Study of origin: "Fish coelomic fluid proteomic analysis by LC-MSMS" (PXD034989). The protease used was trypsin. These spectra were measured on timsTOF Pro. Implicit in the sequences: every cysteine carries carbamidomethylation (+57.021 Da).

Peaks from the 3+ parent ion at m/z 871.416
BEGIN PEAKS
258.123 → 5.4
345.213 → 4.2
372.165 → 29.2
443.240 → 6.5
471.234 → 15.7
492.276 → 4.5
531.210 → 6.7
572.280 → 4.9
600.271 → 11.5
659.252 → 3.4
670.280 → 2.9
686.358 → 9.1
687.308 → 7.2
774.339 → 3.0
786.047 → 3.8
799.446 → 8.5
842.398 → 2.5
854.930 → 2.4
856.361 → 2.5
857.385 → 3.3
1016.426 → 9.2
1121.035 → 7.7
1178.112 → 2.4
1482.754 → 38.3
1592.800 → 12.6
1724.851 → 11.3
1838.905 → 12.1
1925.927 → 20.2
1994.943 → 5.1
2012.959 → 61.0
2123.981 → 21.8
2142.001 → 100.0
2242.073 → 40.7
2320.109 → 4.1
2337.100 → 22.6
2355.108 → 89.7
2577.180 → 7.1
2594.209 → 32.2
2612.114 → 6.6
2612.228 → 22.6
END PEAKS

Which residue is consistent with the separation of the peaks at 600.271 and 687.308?
They sit 87.037 apart, and that matches serine (S) (residue mass 87.032).

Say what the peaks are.
y3 (345.213) | y4 (492.276) | y6 (686.358) | y7 (799.446) | y13 (1482.754) | y15 (1724.851) | y16 (1838.905) | y17 (1925.927) | y18 (2012.959) | y19 (2142.001) | y20(2+) (1121.035) | y21 (2355.108) | b2 (258.123) | b3 (372.165) | b4 (471.234) | b5 (600.271) | b6 (687.308) | b7 (774.339) | y14-18 (1592.800) | y18-18 (1994.943) | y19-18 (2123.981) | y21-18 (2337.100) | b6-17 (670.280) | a4 (443.240) | a5 (572.280) | parent (2612.228)

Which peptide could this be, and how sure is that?
AWNVESSNNQPTENLEIGHFPTK
Confidence: 0.99

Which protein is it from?
Delta-like protein (LOC113045300, A0A6P6JNG3, Carassius auratus), residues 106 to 128.

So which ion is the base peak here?
That peak, m/z 2142.001, is y19: the last 19 residues (ESSNNQPTENLEIGHFPTK), charge 1+.

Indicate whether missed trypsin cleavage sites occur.
No missed cleavages.

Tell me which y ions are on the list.
y3, y4, y6, y7, y13, y15, y16, y17, y18, y19, y20 and y21.